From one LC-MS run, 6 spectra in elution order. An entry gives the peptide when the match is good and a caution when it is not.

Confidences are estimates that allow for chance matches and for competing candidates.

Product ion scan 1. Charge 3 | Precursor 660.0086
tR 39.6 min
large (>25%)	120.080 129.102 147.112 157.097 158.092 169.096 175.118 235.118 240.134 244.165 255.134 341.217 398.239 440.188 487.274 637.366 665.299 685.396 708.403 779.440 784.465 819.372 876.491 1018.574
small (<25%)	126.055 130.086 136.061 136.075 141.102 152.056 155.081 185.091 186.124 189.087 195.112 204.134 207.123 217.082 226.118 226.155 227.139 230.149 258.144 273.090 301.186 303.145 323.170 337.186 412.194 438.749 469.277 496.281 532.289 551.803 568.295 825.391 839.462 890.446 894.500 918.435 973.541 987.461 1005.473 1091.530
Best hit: (+57.02)-GSTHPQPGVSPPAAPAAPGPK (0.65); else GSTH(+57.02)PQPGVSPPAAPAAPGPK (0.10)
The doubt is over which residue is modified.
Fragment assignments (best match): {"y1-H2O": 129.102, "y1-NH3": 130.086, "internal-PA-CO": 141.102, "y1": 147.112, "internal-PG": 155.081, "internal-GV": 157.097, "internal-PA": 169.096, "internal-SP": 185.091, "internal-ST": 189.087, "internal-PP": 195.112, "internal-HP-CO": 207.123, "internal-PQ": 226.118, "y2-H2O": 226.155, "y2-NH3": 227.139, "internal-HP": 235.118, "internal-PAA": 240.134, "y2": 244.165, "y3": 301.186, "internal-PQP": 323.170, "internal-PPAA": 337.186, "y4": 398.239, "a4": 412.194, "y10(2+)": 438.749, "b4": 440.188, "y5": 469.277, "y11(2+)": 487.274, "y7": 637.366, "b6": 665.299, "y8": 708.403, "y9": 779.440, "b8": 819.372, "y10": 876.491, "a9": 890.446, "b9": 918.435, "y11": 973.541, "b10-H2O": 987.461, "b10": 1005.473}

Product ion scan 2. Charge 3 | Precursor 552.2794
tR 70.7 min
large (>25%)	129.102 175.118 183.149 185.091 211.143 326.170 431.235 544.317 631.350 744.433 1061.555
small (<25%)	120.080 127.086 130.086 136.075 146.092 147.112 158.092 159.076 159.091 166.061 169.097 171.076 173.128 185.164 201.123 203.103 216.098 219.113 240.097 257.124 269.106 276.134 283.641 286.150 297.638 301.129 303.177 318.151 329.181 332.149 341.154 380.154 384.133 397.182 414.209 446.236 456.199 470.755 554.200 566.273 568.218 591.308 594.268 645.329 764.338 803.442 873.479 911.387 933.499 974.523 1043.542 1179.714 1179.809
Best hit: (+26.02)-LADMHSTEISLQQR (0.90)
Share of listed intensity explained: 64%
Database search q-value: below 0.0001
Species: Homo sapiens
Residues the ladder does not order: L1-A2, M4-H5
Fragment assignments: {"y1-NH3": 158.092, "internal-IS-CO": 173.128, "y1": 175.118, "a2": 183.149, "internal-IS": 201.123, "b2": 211.143, "internal-QQ": 257.124, "internal-MH": 269.106, "y2-NH3": 286.150, "b5(2+)": 297.638, "y2": 303.177, "b3": 326.170, "internal-SLQ": 329.181, "b6-H2O(2+)": 332.149, "b6(2+)": 341.154, "internal-DMH": 384.133, "y3-NH3": 414.209, "y3": 431.235, "b8(2+)": 456.199, "y4": 544.317, "a5": 566.273, "b5": 594.268, "y5": 631.350, "y6": 744.433, "b7-H2O": 764.338, "y7": 873.479, "b8": 911.387, "y8": 974.523, "y9-H2O": 1043.542, "y9": 1061.555}

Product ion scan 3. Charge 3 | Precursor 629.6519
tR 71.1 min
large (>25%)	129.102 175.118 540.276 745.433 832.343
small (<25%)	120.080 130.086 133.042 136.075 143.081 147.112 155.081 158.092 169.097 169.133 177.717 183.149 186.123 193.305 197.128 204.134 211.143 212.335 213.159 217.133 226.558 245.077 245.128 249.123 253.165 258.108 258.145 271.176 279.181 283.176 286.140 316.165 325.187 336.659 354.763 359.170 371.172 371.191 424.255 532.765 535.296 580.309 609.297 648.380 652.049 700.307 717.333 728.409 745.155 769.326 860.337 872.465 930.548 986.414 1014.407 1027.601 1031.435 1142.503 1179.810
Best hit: (+26.02)-IREDC(+57.02)C(+57.02)PGKPLNVFR (0.85)
Share of listed intensity explained: 51%
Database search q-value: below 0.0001
Species: Homo sapiens
Residues the ladder does not order: I1-D4, N12-F14
Fragment assignments: {"F immonium": 120.080, "C(cam) immonium": 133.042, "y1-NH3": 158.092, "y1": 175.118, "b2-NH3": 279.181, "internal-PGK": 283.176, "internal-PLN": 325.187, "internal-PLNV": 424.255, "y4": 535.296, "b4": 540.276, "y5": 648.380, "b5": 700.307, "y6-NH3": 728.409, "y6": 745.433, "a6": 832.343, "b6": 860.337, "y8": 930.548, "a8": 986.414, "b8": 1014.407, "y9": 1027.601, "b9": 1142.503}

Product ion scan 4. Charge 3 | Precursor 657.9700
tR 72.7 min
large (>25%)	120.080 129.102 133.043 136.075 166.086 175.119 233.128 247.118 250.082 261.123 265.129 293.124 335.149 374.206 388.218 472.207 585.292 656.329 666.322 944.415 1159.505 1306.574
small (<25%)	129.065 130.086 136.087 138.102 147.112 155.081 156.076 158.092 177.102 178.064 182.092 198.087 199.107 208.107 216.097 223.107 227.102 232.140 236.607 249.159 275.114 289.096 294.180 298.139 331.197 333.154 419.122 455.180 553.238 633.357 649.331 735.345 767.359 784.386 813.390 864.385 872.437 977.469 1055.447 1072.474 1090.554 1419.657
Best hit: (+26.02)-EHPYLFSQC(+57.02)QAIHC(+57.02)R (0.70)
Fragment assignments: {"F immonium": 120.080, "C(cam) immonium": 133.043, "Y immonium": 136.075, "y1-NH3": 158.092, "y1": 175.119, "internal-SQ-H2O": 198.087, "internal-SQ": 216.097, "internal-PY-CO": 233.128, "y3(2+)": 236.607, "internal-PY": 261.123, "a2": 265.129, "b2-H2O": 275.114, "internal-QC(+57.02)": 289.096, "b2": 293.124, "y2": 335.149, "internal-PYL": 374.206, "y3-NH3": 455.180, "y3": 472.207, "b4": 553.238, "y4": 585.292, "y5": 656.329, "b5": 666.322, "y6-NH3": 767.359, "y6": 784.386, "b6": 813.390, "y7": 944.415, "y8-NH3": 1055.447, "y8": 1072.474, "y9": 1159.505, "y10": 1306.574, "y11": 1419.657}

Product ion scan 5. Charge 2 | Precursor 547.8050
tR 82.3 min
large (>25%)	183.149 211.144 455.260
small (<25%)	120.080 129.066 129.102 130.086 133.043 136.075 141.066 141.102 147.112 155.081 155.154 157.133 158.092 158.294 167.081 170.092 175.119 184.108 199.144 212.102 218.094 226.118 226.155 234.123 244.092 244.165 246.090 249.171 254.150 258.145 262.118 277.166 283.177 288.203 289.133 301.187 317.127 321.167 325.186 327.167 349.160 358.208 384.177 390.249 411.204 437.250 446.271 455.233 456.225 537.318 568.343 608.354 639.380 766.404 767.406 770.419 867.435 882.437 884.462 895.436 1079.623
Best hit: (+26.02)-ALNMAIPGGPK (0.85)
Share of listed intensity explained: 71%
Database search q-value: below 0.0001
Species: Homo sapiens
Residues the ladder does not order: A1-L2
Fragment assignments: {"y1-H2O": 129.102, "y1-NH3": 130.086, "y1": 147.112, "internal-PG": 155.081, "a2": 183.149, "b2": 211.144, "internal-PGG": 212.102, "internal-NM-CO": 218.094, "y2-H2O": 226.155, "y2": 244.165, "internal-NM": 246.090, "y3-H2O": 283.177, "y3": 301.187, "internal-NMA": 317.127, "b3": 325.186, "y4": 358.208, "y5": 455.260, "b4": 456.225, "y6": 568.343, "y7": 639.380, "y8": 770.419, "y9-NH3": 867.435, "y9": 884.462}

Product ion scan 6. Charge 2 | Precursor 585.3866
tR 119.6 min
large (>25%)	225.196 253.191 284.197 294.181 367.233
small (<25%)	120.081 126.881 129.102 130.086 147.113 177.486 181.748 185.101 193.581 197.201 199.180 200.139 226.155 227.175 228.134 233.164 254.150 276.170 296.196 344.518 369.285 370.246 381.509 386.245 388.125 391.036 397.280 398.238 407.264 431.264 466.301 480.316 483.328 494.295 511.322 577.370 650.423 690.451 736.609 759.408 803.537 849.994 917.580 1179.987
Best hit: (+26.02)-LLNILGLIFK (0.90)
Share of listed intensity explained: 76%
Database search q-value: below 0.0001
Species: Homo sapiens
Residues the ladder does not order: L1-L2
Fragment assignments: {"F immonium": 120.081, "y1-H2O": 129.102, "y1-NH3": 130.086, "y1": 147.113, "internal-IL-CO": 199.180, "internal-LN-CO": 200.139, "a2": 225.196, "internal-IL": 227.175, "internal-LN": 228.134, "b2": 253.191, "y2-H2O": 276.170, "internal-ILG": 284.197, "y2": 294.181, "b3": 367.233, "internal-ILGL": 397.280, "internal-NILG": 398.238, "y3": 407.264, "internal-GLIF": 431.264, "b4": 480.316, "y5": 577.370, "b6": 650.423, "y6": 690.451, "y7": 803.537, "y8": 917.580}

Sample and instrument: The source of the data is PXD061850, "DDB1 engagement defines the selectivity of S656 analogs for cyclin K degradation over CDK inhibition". The sample comes from Homo sapiens. Sample details: strain: OCI-AML5; material: cells. Digestion: trypsin. The peptide ions were fragmented by HCD; the mass spectrometer was Q Exactive HF.